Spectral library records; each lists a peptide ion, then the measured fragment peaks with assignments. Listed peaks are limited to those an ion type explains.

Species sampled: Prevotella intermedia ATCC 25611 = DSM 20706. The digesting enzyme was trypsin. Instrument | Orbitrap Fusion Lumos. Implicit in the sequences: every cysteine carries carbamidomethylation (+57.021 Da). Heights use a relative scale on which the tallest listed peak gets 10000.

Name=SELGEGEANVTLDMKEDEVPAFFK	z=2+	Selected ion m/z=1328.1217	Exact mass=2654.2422
m/z,Relative,ion
120.080,278,imm F
129.102,529,y1-H2O
147.112,504,y1
169.096,927,internal PA
187.071,510,internal GE
189.086,305,a2
217.081,1090,b2
244.092,381,internal GEG
294.181,1837,y2
300.155,440,internal ELG
316.165,1625,internal PAF
330.165,486,b3
373.134,283,internal GEGE
387.187,354,b4
441.249,1832,y3
463.234,593,internal PAFF
498.219,349,b5-H2O
512.286,543,y4
516.230,414,b5
555.240,367,b6-H2O
609.339,10000,y5
684.284,462,b7-H2O
702.293,681,b7
708.407,1058,y6
755.319,519,b8-H2O
773.330,445,b8
837.449,870,y7
869.364,314,b9-H2O
870.352,294,b9-NH3
887.373,529,b9
952.477,507,y8
968.431,430,b10-H2O
977.481,307,y17++
986.442,1257,b10
1033.484,300,y18-NH3++
1081.519,1050,y9
1087.487,284,b11
1163.539,579,y21++
1209.612,717,y10
1246.571,285,b23-NH3++
1340.653,1340,y11
1455.681,1348,y12
1568.765,802,y13
1669.812,1906,y14
1768.879,456,y15
1818.799,299,b17
1882.924,403,y16
1947.849,280,b18
1953.959,378,y17
$$$$
P(correct): 0.99

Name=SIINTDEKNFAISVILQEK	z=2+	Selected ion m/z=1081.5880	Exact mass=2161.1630
m/z,Relative,ion
120.080,1553,imm F
129.102,3782,y1-H2O
130.086,1471,y1-NH3
147.113,2522,y1
173.128,5957,a2
201.123,9780,b2
216.097,1470,internal NT
228.134,3262,internal IN
242.149,1456,internal LQ
258.144,3623,y2-H2O
276.154,2791,y2
296.196,1313,b3-H2O
300.191,3054,internal ISV
314.207,3164,b3
386.203,3381,y3-H2O
387.187,4373,y3-NH3
404.214,4817,y3
517.297,10000,y4
617.305,1493,b11++
630.382,5278,y5
673.848,1626,b12++
708.361,2203,b13-H2O++
729.447,1554,y6
816.485,6479,y7
929.566,2639,y8
981.523,2367,y17++
1000.599,3220,y9
1073.080,1477,precursor-NH3++
1073.587,2236,precursor-NH3++ isotope
1147.671,1934,y10
1233.618,1643,b11
1261.711,4277,y11
1633.877,2356,y14
$$$$
P(correct): 0.99

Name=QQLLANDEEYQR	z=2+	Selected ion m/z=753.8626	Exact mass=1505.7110
m/z,Relative,ion
101.071,413,a1
136.075,374,imm Y
175.118,1016,y1
199.180,481,internal LL-CO
227.176,432,internal LL
239.113,2075,b2-H2O
240.098,2646,b2-NH3
257.124,1809,b2
303.177,538,y2
352.198,1331,b3-H2O
353.182,5674,b3-NH3
370.208,1735,b3
465.282,624,b4-H2O
466.240,1055,y3
466.270,510,b4-NH3
536.318,464,b5-H2O
595.282,761,y4
724.326,2527,y5
744.856,7881,precursor-H2O++
839.351,1476,y6
936.369,573,y7-NH3
953.394,4800,y7
1007.411,855,y8-NH3
1024.432,10000,y8
1120.491,570,y9-NH3
1137.515,5425,y9
1250.598,4832,y10
$$$$
P(correct): 0.99

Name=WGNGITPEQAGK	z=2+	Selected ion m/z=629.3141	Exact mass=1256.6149
m/z,Relative,ion
129.102,2179,y1-H2O
130.086,502,y1-NH3
147.113,1329,y1
159.091,7100,imm W
172.071,813,internal GN
186.124,544,y2-H2O
204.134,2037,y2
215.139,400,internal IT
227.102,491,internal PE
244.108,1890,b2
275.172,2024,y3
285.156,923,internal NGI
341.124,877,b3-NH3
355.162,1228,internal PEQ
358.151,911,b3
385.219,403,y4-H2O
386.203,737,y4-NH3
387.178,423,a4
398.146,1344,b4-NH3
403.231,1292,y4
415.172,510,b4
426.200,1365,internal PEQA
456.209,559,internal TPEQ
500.263,1053,a5
511.231,725,b5-NH3
528.257,1053,b5
532.273,434,y5
620.314,610,precursor-H2O++
620.804,2253,precursor-NH3++
712.363,493,y7-H2O
730.373,10000,y7
843.458,1359,y8
900.476,3018,y9
997.492,733,y10-NH3
1014.519,1765,y10
1054.518,1060,y11-NH3
1071.541,3877,y11
$$$$
P(correct): 0.95

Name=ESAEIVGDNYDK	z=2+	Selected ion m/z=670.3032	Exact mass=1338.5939
m/z,Relative,ion
102.055,1515,a1
129.102,541,y1-H2O
147.112,578,y1
159.076,500,internal SA
173.092,283,internal AE-CO
185.164,289,internal IV-CO
189.087,1104,a2
199.071,1804,b2-H2O
201.087,4067,internal AE
213.160,262,internal IV
215.139,371,internal EI-CO
217.082,1011,b2
243.134,544,internal EI
262.139,1459,y2
270.108,2666,b3-H2O
287.099,600,internal GDN
288.119,1925,b3
314.171,973,internal AEI
386.167,310,internal VGDN
389.166,491,a4
393.140,294,internal DNY
399.151,4941,b4-H2O
401.203,485,internal SAEI
417.161,2266,b4
425.203,1157,y3
450.162,430,internal GDNY
502.250,422,a5
512.235,1113,b5-H2O
521.236,367,y4-H2O
522.221,320,y4-NH3
530.245,605,b5
539.246,2268,y4
654.272,862,y5
694.270,477,y6-NH3
711.294,9775,y6
792.352,306,y7-H2O
793.340,510,y7-NH3
810.362,10000,y7
923.446,3916,y8
1034.478,382,y9-H2O
1035.479,405,y9-H2O isotope
1052.488,1508,y9
1123.525,1037,y10
$$$$
P(correct): 0.99